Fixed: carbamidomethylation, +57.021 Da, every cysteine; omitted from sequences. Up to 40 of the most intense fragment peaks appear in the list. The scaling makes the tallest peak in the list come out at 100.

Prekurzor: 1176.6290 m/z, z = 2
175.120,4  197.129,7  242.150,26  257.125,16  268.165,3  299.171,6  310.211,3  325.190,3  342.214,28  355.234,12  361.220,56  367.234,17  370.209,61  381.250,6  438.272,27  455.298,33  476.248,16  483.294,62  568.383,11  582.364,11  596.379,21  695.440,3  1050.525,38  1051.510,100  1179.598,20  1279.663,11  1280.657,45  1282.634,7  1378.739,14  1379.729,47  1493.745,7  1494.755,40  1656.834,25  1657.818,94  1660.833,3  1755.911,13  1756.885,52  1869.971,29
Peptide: GALGALLVYDVTKPTTFEN[+0.9840]VSR
Confidence: 99%
Elemental formula: C106H170N26O34
Explained intensity: 78%
Precursor neutral mass: 2351.243 Da
Order taken from the database: G1-L3, P14-E18, V20-S21
Fragment ions: y1 = 175.120; b3 = 242.150; b4 = 299.171; a5 = 342.214; internal LGAL = 355.234; y3 = 361.220; b5 = 370.209; a6 = 455.298; y4 = 476.248; b6 = 483.294; a7 = 568.383; b7 = 596.379; b8 = 695.440; y9 = 1051.510; y10 = 1179.598; y11 = 1280.657; y12 = 1379.729; y13 = 1494.755; y14 = 1657.818; y15 = 1756.885; y16 = 1869.971

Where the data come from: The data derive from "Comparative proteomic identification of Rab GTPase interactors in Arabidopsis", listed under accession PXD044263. Source species: Arabidopsis thaliana. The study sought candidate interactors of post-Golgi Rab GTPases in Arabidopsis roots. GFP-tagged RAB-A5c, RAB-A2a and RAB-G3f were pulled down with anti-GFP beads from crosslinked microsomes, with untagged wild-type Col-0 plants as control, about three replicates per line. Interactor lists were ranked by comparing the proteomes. Conditions of this sample: strain: Col-0; material: roots; treatment: naphthyl acetic acid; dose: 5 µM; time: 3 days after treatment (17 days growth); medium: 0.3x Murashige and Skoog, 1% sucrose, liquid; extract: anti-GFP co-immunoprecipitation of crosslinked microsomes. Proteolysis was carried out with trypsin. Spectra were acquired on Q Exactive.